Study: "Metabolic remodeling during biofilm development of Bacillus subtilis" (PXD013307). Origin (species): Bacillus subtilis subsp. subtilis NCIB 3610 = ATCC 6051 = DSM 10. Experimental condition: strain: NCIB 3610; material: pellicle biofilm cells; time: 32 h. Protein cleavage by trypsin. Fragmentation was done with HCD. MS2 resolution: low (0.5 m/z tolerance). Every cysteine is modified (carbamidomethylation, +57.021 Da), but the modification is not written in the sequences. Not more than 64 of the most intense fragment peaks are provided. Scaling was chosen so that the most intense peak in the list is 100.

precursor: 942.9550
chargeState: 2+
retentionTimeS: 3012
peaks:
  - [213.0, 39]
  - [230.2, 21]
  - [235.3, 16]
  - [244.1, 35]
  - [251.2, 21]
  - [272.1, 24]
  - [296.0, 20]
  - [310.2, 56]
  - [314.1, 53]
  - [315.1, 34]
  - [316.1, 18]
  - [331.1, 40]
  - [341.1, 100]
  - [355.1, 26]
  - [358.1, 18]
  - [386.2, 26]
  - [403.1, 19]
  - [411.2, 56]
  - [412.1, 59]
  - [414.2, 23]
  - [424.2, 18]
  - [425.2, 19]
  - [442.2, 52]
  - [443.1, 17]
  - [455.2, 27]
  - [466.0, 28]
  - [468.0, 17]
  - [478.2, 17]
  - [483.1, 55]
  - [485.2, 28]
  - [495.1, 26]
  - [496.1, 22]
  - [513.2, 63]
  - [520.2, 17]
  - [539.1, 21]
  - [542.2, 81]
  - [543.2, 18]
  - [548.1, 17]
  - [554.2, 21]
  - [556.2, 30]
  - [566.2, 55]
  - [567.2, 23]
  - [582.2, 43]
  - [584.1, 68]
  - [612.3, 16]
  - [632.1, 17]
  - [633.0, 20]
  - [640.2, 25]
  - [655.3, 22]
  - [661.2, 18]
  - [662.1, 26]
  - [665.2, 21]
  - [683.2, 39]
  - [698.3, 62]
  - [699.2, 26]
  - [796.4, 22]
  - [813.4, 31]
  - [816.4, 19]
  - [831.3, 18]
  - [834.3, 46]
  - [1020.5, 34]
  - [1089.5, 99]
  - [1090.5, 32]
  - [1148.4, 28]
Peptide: TPDQAAVIFEDGVMTYK (confident)
PTMs: none; Chemical formula: C84H129N19O28S; Monoisotopic mass: 1883.8975 Da; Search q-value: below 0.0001; Source protein: Plipastatin synthase subunit D (ppsD, P94459); Species: Bacillus subtilis; Neutral mass: 1883.895 Da
Peak annotations:
296.0 b3-H2O
310.2 y2
314.1 b3
411.2 y3
414.2 a4
424.2 b4-H2O
425.2 b4-NH3
442.2 b4
443.1 b4 isotope
485.2 a5
495.1 b5-H2O
513.2 b5
542.2 y4
543.2 y4 isotope
556.2 a6
566.2 b6-H2O
584.1 b6
655.3 a7
683.2 b7
698.3 y6
699.2 y6 isotope
796.4 b8
813.4 y7
1089.5 y9
1090.5 y9 isotope